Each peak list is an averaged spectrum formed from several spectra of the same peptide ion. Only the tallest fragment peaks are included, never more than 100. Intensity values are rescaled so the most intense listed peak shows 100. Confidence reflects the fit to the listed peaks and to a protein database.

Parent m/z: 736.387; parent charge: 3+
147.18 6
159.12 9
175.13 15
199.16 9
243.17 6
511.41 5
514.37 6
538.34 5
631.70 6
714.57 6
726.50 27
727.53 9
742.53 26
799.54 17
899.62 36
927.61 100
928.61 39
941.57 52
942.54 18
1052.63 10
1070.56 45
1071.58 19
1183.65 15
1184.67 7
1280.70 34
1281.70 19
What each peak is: y1 +R 175.13 | y4 +EPL 514.37 | y8 941.57 | y9 +E 1070.56 | y10 +L 1183.65 | y11 +P 1280.70 | b6 742.53 | b7 +G 799.54 | b8 +Q 927.61 | y9-H2O 1052.63 | a6 714.57 | a8 899.62 | b8 isotope 928.61 | y8 isotope 942.54 | y9 isotope 1071.58 | y10 isotope 1184.67 | y11 isotope 1281.70
Likeliest peptide: RIFVPEGQPLESEPNEPLR
Estimated probability: 90%
Mods: none
Molecular formula: C98H155N27O31
Monoisotopic mass: 2206.1382 Da
Matched intensity: 85%
Bond coverage: 8 of 18

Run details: Sample: Zea mays. Fragmentation mode: HCD. Expect fragment mass errors of up to 0.5 m/z.